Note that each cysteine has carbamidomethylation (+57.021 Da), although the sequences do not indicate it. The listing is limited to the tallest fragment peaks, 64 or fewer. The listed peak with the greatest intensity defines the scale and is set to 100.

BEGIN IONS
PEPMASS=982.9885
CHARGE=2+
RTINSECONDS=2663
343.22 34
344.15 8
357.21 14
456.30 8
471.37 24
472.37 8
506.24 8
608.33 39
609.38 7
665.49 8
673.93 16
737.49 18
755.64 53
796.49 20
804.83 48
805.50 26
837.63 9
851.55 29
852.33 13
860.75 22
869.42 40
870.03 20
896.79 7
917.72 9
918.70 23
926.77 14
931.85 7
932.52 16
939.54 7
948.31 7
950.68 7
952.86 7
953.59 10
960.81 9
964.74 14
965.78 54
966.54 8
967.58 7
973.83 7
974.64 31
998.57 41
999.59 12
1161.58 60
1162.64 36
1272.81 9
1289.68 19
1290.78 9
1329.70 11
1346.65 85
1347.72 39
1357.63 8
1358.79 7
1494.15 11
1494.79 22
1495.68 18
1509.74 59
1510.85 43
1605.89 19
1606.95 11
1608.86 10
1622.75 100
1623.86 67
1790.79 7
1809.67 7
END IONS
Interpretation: INEVYGQYFNEHKPAR - confident
PTMs: none; Molecular formula: C89H129N25O26; Precursor mass error: +4.3 ppm; Cleavages seen: 14 of 15; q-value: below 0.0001; Protein match: Uncharacterized protein (NWMN_0460, A0A0H3K748); Position in protein: 86-101; Neutral mass: 1963.962 Da; Order taken from the database: P14-A15
Fragment ions: 343.22 -> y(3)+; 357.21 -> b(3)+; 456.30 -> b(4)+; 471.37 -> y(4)+; 472.37 -> y(4)+ iso1; 608.33 -> y(5)+; 609.38 -> y(5)+ iso1; 673.93 -> y(11)++; 737.49 -> y(6)+; 755.64 -> y(12)++; 804.83 -> y(13)++; 851.55 -> y(7)+; 869.42 -> y(14)++; 926.77 -> y(15)++; 939.54 -> a(8)+; 998.57 -> y(8)+; 999.59 -> y(8)+ iso1; 1161.58 -> y(9)+; 1162.64 -> y(9)+ iso1; 1289.68 -> y(10)+; 1290.78 -> y(10)+ iso1; 1329.70 -> y(11)-NH3+ or a(11)+; 1346.65 -> y(11)+; 1347.72 -> y(11)+ iso1; 1357.63 -> b(11)+; 1358.79 -> b(11)+ iso1; 1494.79 -> b(12)+; 1495.68 -> b(12)+ iso1; 1509.74 -> y(12)+; 1510.85 -> y(12)+ iso1; 1608.86 -> y(13)+; 1622.75 -> b(13)+; 1623.86 -> b(13)+ iso1; 1790.79 -> b(15)+

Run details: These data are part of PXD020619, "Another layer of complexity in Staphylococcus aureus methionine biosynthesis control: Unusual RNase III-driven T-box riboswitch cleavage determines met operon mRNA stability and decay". The sample under study is from Staphylococcus aureus subsp. aureus str. Newman. Experimental condition: strain: Newman; material: cells; medium: chemically defined medium without methionine; treatment: methionine addition after methionine deprivation; dose: 10 mM methionine; time: 240 min after methionine addition; method: Orbitrap Elite, label-free. The peptides come from proteins digested with trypsin. Fragmentation: CID. Fragment m/z values are accurate only to about 0.5.